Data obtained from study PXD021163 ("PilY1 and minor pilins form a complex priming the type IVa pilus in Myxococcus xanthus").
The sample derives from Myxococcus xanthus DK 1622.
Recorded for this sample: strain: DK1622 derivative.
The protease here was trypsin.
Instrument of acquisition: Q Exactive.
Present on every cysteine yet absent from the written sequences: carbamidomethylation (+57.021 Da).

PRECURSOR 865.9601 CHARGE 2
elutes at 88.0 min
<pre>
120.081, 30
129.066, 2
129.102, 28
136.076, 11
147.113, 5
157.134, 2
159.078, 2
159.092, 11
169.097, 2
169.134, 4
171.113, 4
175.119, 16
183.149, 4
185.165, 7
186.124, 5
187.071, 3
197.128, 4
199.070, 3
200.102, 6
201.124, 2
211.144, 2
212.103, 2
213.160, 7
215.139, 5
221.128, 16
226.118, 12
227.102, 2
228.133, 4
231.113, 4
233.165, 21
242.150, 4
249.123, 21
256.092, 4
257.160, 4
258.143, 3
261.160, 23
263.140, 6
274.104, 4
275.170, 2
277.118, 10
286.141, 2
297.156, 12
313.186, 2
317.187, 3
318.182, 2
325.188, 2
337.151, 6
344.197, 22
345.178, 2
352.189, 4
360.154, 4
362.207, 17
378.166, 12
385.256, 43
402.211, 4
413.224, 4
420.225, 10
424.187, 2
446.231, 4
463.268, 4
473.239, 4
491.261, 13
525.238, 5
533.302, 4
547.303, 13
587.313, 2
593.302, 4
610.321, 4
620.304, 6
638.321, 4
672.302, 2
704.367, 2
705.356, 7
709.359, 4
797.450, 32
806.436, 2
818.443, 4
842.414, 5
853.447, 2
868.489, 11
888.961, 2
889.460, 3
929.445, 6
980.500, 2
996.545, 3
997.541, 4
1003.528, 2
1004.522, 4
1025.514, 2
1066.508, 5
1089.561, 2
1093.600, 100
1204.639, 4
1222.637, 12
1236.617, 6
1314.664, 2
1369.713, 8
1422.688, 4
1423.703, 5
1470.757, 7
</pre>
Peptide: FLTFEPQAPLSDPLR (0.99)
Calculated mass: 1729.9039 Da; Precursor error: +1.0 ppm; Matched intensity: 66%; Protein match: Conserved domain protein (MXAN_1287, Q1DCS9); Location: 403-417; Species: Myxococcus xanthus; Measured neutral mass: 1729.906 Da
Assignments: 1093.600 [y(10)], 385.256 [y(3)], 797.450 [y(7)], 120.081 [imm F], 261.160 [b(2)], 344.197 [b(3)-H2O], 233.165 [a(2)], 249.123 [int TF], 362.207 [b(3)], 175.119 [y(1)], 221.128 [int TF-CO], 547.303 [y(10)²⁺], 491.261 [b(4)-H2O], 226.118 [int PQ], 378.166 [int TFE], 1222.637 [y(11)], 297.156 [int PQA], 868.489 [y(8)], 277.118 [int FE], 1369.713 [y(12)], 1470.757 [y(13)], 200.102 [int QA], 620.304 [b(5)-H2O], 215.139 [int LT], 197.128 [int LT-H2O], 231.113 [int TF-H2O], 183.149 [int PL-CO], 360.154 [int TFE-H2O], 638.321 [b(5)], 1204.639 [y(11)-H2O], 610.321 [a(5)], 997.541 [y(9) iso1], 996.545 [y(9)], 169.097 [int AP], 227.102 [int EP], 201.124 [int LS], 587.313 [y(5)], 211.144 [int PL]